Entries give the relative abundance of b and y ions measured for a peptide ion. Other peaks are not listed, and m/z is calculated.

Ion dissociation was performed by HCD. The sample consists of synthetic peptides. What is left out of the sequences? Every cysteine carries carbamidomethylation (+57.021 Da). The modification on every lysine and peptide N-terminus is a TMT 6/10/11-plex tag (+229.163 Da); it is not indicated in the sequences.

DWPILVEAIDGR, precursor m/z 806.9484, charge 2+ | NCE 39
175.12 <8> "y1"
232.14 <100> "y2"
345.20 <84> "b1"
347.17 <5> "y3"
460.25 <2> "y4"
531.28 <43> "b2"
541.81 <2> "y10 2+"
628.33 <8> "b3"
660.33 <4> "y6"
741.41 <19> "b4"
759.40 <6> "y7"
854.50 <18> "b5"
872.48 <7> "y8"
953.57 <7> "b6"
985.57 <4> "y9"
1082.61 <31> "b7"
1153.65 <3> "b8"
1268.70 <15> "y11"
1381.76 <4> "b10"

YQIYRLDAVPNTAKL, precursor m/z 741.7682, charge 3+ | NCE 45
393.23 <45> "b1"
477.27 <18> "b5 2+"
489.36 <35> "y2"
521.29 <100> "b2"
533.82 <4> "b6 2+"
560.40 <20> "y3"
591.33 <92> "b7 2+"
626.85 <13> "b8 2+"
634.38 <65> "b3"
661.44 <13> "y4"
676.38 <5> "b9 2+"
724.91 <1> "b10 2+"
775.49 <10> "y5"
781.93 <4> "b11 2+"
797.44 <21> "b4"
872.54 <22> "y6"
953.54 <7> "b5"
1042.65 <2> "y8"
1181.65 <23> "b7"
1252.69 <6> "b8"
1351.76 <2> "b9"

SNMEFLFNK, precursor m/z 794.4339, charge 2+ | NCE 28
317.20 <44> "b1"
376.28 <64> "y1"
431.25 <41> "b2"
490.32 <91> "y2"
562.29 <42> "b3"
637.39 <92> "y3"
691.33 <100> "b4"
750.47 <54> "y4"
838.40 <69> "b5"
897.54 <78> "y5"
951.48 <66> "b6"
1026.58 <40> "y6"
1098.55 <39> "b7"
1157.62 <21> "y7"
1212.59 <25> "b8"
1271.67 <27> "y8"

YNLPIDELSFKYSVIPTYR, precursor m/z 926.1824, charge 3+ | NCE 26
175.12 <39> "y1"
338.18 <4> "y2"
393.23 <26> "b1"
507.28 <65> "b2"
536.28 <70> "y4"
620.36 <91> "b3"
649.37 <17> "y5"
678.40 <13> "y9 2+"
748.44 <13> "y6"
751.93 <17> "y10 2+"
795.45 <26> "y11 2+"
830.50 <13> "b5"
835.47 <26> "y7"
851.99 <35> "y12 2+"
916.51 <91> "y13 2+"
945.52 <57> "b6"
971.54 <13> "b12 2+"
974.02 <13> "y14 2+"
998.53 <26> "y8"
1015.06 <26> "b13 2+"
1030.57 <4> "y15 2+"
1064.59 <52> "b14 2+"
1074.57 <35> "b7"
1079.09 <100> "y16 2+"
1121.13 <61> "b15 2+"
1135.64 <17> "y17 2+"
1187.65 <17> "b8"
1192.66 <30> "y18 2+"
1220.18 <4> "b17 2+"
1274.68 <30> "b9"
1301.71 <22> "b18 2+"
1355.79 <9> "y9"
1502.86 <9> "y10"
1589.89 <13> "y11"

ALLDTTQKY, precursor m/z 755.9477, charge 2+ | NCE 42
301.21 <100> "b1"
414.29 <64> "b2"
527.38 <30> "b3"
539.34 <26> "y2"
642.40 <85> "b4"
667.40 <15> "y3"
743.45 <17> "b5"
768.45 <17> "y4"
844.50 <13> "b6"
869.49 <29> "y5"
972.56 <11> "b7"
984.52 <13> "y6"
1097.60 <10> "y7"
1210.69 <6> "y8"

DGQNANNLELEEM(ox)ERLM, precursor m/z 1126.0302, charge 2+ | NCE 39
345.20 <100> "b1"
402.22 <30> "b2"
419.24 <18> "y3"
530.28 <49> "b3"
644.32 <73> "b4"
695.32 <8> "y5"
715.36 <45> "b5"
829.40 <39> "b6"
943.44 <44> "b7"
1056.53 <24> "b8"
1185.57 <45> "b9"
1298.65 <13> "b10"
1427.70 <9> "b11"

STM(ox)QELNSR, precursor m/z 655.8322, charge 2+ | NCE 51
175.12 <100> "y1"
262.15 <31> "y2"
317.20 <48> "b1"
376.19 <16> "y3"
418.25 <62> "b2"
489.28 <48> "y4"
565.29 <8> "b3"
618.32 <13> "y5"
693.34 <4> "b4"
746.38 <13> "y6"

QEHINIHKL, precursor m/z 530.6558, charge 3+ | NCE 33
312.67 <51> "b3 2+"
313.71 <39> "y3 2+"
358.23 <5> "b1"
369.21 <19> "b4 2+"
370.26 <9> "y4 2+"
426.23 <100> "b5 2+"
427.28 <13> "y5 2+"
482.77 <24> "b6 2+"
483.82 <11> "y6 2+"
487.27 <34> "b2"
489.36 <60> "y2"
551.30 <11> "b7 2+"
552.35 <6> "y7 2+"
616.87 <2> "y8 2+"
624.33 <54> "b3"
626.42 <65> "y3"
737.41 <13> "b4"
739.50 <17> "y4"
851.46 <17> "b5"
853.55 <21> "y5"
964.54 <15> "b6"

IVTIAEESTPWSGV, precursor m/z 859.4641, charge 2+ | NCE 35
118.09 <4> "y1"
175.11 <5> "y2"
262.14 <7> "y3"
343.25 <43> "b1"
442.32 <41> "b2"
448.22 <12> "y4"
543.37 <67> "b3"
545.27 <67> "y5"
656.45 <88> "b4"
727.49 <100> "b5"
856.53 <89> "b6"
985.58 <75> "b7"
1072.61 <48> "b8"
1173.66 <19> "b9"

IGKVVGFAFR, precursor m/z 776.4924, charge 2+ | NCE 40
175.12 <100> "y1"
322.19 <11> "y2"
343.25 <43> "b1"
393.22 <11> "y3"
400.28 <13> "b2"
478.34 <24> "b5 2+"
506.85 <39> "b6 2+"
540.29 <8> "y4"
576.86 <4> "y8 2+"
580.38 <56> "b7 2+"
597.31 <26> "y5"
605.37 <17> "y9 2+"
615.90 <55> "b8 2+"
689.44 <20> "b9 2+"
696.38 <24> "y6"
757.53 <38> "b3"
795.45 <22> "y7"
856.60 <30> "b4"
955.67 <16> "b5"
1012.69 <16> "b6"
1152.71 <7> "y8"
1159.76 <19> "b7"
1209.73 <70> "y9"
1230.80 <17> "b8"

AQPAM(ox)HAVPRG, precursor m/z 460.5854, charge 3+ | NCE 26
301.21 <5> "b1"
318.68 <38> "y6 2+"
329.19 <19> "y3"
392.20 <7> "y7 2+"
428.26 <39> "y4"
429.27 <100> "b2"
441.23 <23> "b6 2+"
476.25 <4> "y9 2+"
476.75 <20> "b7 2+"
499.30 <91> "y5"
526.28 <5> "b8 2+"
597.36 <47> "b4"
636.36 <67> "y6"
744.39 <30> "b5"
783.39 <14> "y7"
854.43 <3> "y8"